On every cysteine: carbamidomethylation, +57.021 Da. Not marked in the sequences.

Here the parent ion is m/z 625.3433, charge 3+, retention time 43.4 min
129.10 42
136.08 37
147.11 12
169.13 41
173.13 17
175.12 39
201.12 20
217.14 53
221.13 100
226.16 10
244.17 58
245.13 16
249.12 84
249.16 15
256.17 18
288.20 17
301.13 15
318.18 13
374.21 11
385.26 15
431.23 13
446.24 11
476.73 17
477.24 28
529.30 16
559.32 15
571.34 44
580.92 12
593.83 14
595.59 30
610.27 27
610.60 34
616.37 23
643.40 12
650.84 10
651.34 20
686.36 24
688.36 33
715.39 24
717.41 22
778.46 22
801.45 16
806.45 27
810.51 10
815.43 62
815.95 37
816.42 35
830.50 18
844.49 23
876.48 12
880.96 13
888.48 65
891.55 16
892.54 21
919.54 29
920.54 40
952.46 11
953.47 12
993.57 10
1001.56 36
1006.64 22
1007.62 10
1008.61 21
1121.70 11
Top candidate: IMSLTEQNIGLKEELR - probable
Modifications: none; Calculated monoisotopic mass: 1872.9979 Da; Error: +5.4 ppm; Source protein: Nucleoprotein TPR (PSYICH_LOCUS7324, A0A9P0CYE0); Residues: 1567-1582; Species: Psylliodes chrysocephalus; Stretches of unproven order: S3-L4, T5-I9, G10-E14
Labelled peaks: 175.12 = y1, 217.14 = a2, 245.13 = b2, 288.20 = y2, 715.39 = y12^2+, 806.45 = y14-H2O^2+, 815.43 = y14^2+, 844.49 = y7, 880.96 = y15^2+

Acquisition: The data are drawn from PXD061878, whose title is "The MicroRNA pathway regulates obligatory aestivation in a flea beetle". The specimen is from Psylliodes chrysocephalus. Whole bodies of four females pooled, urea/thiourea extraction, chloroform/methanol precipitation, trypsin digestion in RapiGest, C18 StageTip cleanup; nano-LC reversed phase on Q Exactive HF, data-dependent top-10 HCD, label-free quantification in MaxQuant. The sample: material: whole body, adult females (pool of 4). The proteins were cleaved with trypsin. Acquired with HCD fragmentation.